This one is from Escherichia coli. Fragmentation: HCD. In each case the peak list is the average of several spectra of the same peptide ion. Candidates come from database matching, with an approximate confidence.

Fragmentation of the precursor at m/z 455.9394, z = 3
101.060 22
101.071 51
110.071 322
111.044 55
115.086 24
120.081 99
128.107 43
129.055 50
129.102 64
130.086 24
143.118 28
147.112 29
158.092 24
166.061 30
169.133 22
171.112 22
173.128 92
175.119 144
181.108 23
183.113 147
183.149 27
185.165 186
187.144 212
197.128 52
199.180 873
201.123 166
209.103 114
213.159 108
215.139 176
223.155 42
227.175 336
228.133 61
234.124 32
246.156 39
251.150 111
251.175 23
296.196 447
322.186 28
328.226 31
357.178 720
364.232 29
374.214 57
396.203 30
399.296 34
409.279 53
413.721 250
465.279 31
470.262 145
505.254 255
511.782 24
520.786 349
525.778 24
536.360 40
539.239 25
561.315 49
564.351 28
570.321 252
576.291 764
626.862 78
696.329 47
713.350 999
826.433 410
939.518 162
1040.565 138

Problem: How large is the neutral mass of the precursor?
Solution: Result 1364.796 Da; calc: (m/z − 1.00728) × 3.

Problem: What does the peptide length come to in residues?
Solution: Length: 12 residues.

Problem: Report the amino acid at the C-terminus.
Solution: R, arginine.

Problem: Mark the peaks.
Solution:
175.119  y1
246.156  y2
374.214  y3
505.254  y4
576.291  y5
713.350  y6
357.178  y6(2+)
826.433  y7
413.721  y7(2+)
939.518  y8
470.262  y8(2+)
1040.565  y9
520.786  y9(2+)
570.321  y10(2+)
626.862  y11(2+)
227.175  b2
158.092  y1-NH3
696.329  y6-NH3
511.782  y9-H2O(2+)
561.315  y10-H2O(2+)
409.279  b4-H2O
199.180  a2
173.128  int VT-CO
181.108  int HA-CO
183.113  int VT-H2O
185.165  int LV-CO
187.144  int TL-CO
197.128  int TL-H2O
201.123  int VT
209.103  int HA
213.159  int LV
215.139  int TL
223.155  int LH-CO
251.150  int LH
322.186  int LHA
328.226  int TLL
364.232  int LLH
465.279  int TLLH
101.071  imm. Q
110.071  imm. H

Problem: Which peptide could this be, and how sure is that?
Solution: ILVTLLHAMQAR (99%)

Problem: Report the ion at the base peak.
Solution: It is y6 at m/z 713.350: the last 6 residues (HAMQAR), charge 1+.

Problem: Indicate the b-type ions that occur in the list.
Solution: b2.

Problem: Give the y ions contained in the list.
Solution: y1, y2, y3, y4, y5, y6, y7, y8, y9, y10 and y11.